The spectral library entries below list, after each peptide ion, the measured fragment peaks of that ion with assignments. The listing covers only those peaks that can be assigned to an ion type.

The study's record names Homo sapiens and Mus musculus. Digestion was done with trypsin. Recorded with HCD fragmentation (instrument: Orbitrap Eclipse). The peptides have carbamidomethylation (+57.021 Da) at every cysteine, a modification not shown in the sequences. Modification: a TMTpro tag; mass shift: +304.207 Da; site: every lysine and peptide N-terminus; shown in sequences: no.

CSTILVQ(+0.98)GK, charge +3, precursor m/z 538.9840
201.123 11 VQ(+0.98)-CO internal
226.163 8 y1++
229.118 4 VQ(+0.98) internal
254.674 4 y2++
305.214 27 cleaved tag
451.320 51 y1
465.245 15 b1
508.341 100 y2
534.266 6 b2-H2O
552.277 14 b2
619.373 17 y3-H2O
625.330 10 a3
635.314 49 b3-H2O
637.384 41 y3
653.324 85 b3
736.452 17 y4
738.414 19 a4
748.399 14 b4-H2O
766.408 79 b4
851.499 4 a5
879.492 32 b5
Match confidence: very high, 99%

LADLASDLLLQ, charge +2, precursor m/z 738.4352
147.076 29 y1
243.134 5 y2-NH3
260.160 18 y2
305.214 4 cleaved tag
316.150 3 SDL internal
390.304 4 a1
418.299 14 b1
489.336 7 b2
604.362 72 b3
689.452 4 a4
717.446 68 b4
788.482 17 b5
857.506 4 b6-H2O
875.515 5 b6
972.530 7 b7-H2O
990.542 100 b7
1075.627 3 a8
1103.625 15 b8
Match confidence: very high, 99%

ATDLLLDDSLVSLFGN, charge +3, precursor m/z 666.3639
120.080 40 imm. F
159.112 8 VS-CO internal
173.055 20 y2-NH3
173.128 9 SL-CO internal
187.107 6 VS internal
190.082 13 y2
201.123 13 SL internal
205.097 4 FG internal
229.118 7 DL internal
300.082 7 DDS-H2O internal
305.214 10 cleaved tag
318.093 6 DDS internal
337.150 7 y3
344.145 7 LDD internal
376.251 9 b1
431.177 4 LDDS internal
477.299 6 b2
592.326 91 b3
677.415 8 a4
705.410 100 b4
790.499 5 a5
818.494 72 b5
931.578 12 b6
1046.606 6 b7
1161.635 3 b8
1230.655 12 b9-H2O
Match confidence: very high, 99%

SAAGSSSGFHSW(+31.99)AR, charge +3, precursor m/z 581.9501
120.080 36 imm. F
145.060 6 GS internal
158.092 8 y1-NH3
175.119 24 y1
225.098 10 HS internal
246.156 11 y2
285.134 10 FH internal
305.214 8 cleaved tag
306.109 7 SW(+31.99) internal
335.656 13 y5-H2O++
342.156 6 GFH internal
344.661 45 y5++
392.247 26 b1
435.289 6 a2
445.273 7 b2-H2O
447.199 67 y3-NH3
463.284 75 b2
464.225 18 y3
506.326 6 a3
534.321 41 b3
551.257 100 y4
591.342 64 b4
650.379 12 a5
660.364 21 b5-H2O
671.291 8 y5-NH3
678.374 27 b5
688.316 79 y5
747.396 12 b6-H2O
765.405 12 b6
835.384 18 y6
852.437 7 b7
891.448 10 b8-H2O
892.406 39 y7
909.460 23 b8
979.437 26 y8
1028.534 11 a9
1056.527 6 b9
1066.471 20 y9
1153.504 14 y10
1210.523 28 y11
1281.561 20 y12
1352.598 11 y13
Match confidence: high, 90%

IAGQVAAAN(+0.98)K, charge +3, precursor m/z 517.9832
143.081 5 AA internal
143.118 4 VA-CO internal
171.112 3 VA internal
186.087 5 GQ internal
257.124 3 AGQ internal
305.214 17 cleaved tag
390.303 5 a1
418.298 27 b1
451.320 44 y1
489.335 29 b2
546.357 27 b3
566.347 24 y2
637.383 19 y3
646.421 12 a4
674.415 100 b4
690.410 11 y4-H2O
708.421 13 y4
745.489 2 a5
773.483 8 b5
779.457 5 y5
844.519 3 b6
Match confidence: very high, 99%

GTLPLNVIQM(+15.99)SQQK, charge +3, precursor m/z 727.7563
183.149 4 LP-CO internal
186.124 4 NV-CO internal
211.144 5 LP internal
214.118 3 NV internal
216.098 2 SQ internal
242.150 3 IQ internal
276.101 2 QM(+15.99) internal
305.214 8 cleaved tag
325.187 32 PLN internal
345.123 3 QM(+15.99)S-H2O internal
362.236 3 b1
363.133 3 QM(+15.99)S internal
424.256 4 PLNV internal
435.289 3 a2
445.273 3 b2-H2O
451.320 30 y1
463.284 22 b2
548.373 12 a3
558.357 7 b3-H2O
561.368 3 y2-H2O
562.352 8 y2-NH3
576.368 100 b3
579.379 16 y2
673.421 2 b4
689.425 2 y3-H2O
690.410 6 y3-NH3
707.437 5 y3
758.510 4 a5
777.443 3 y4-NH3
786.504 27 b5
794.469 16 y4
872.552 5 a6
877.506 8 y5-CH4SO
900.547 46 b6
941.504 4 y5
971.620 4 a7
999.615 19 b7
1005.564 6 y6-CH4SO
1052.537 2 y6-NH3
1069.563 3 y6
1112.699 5 b8
1118.649 3 y7-CH4SO
Match confidence: very high, 99%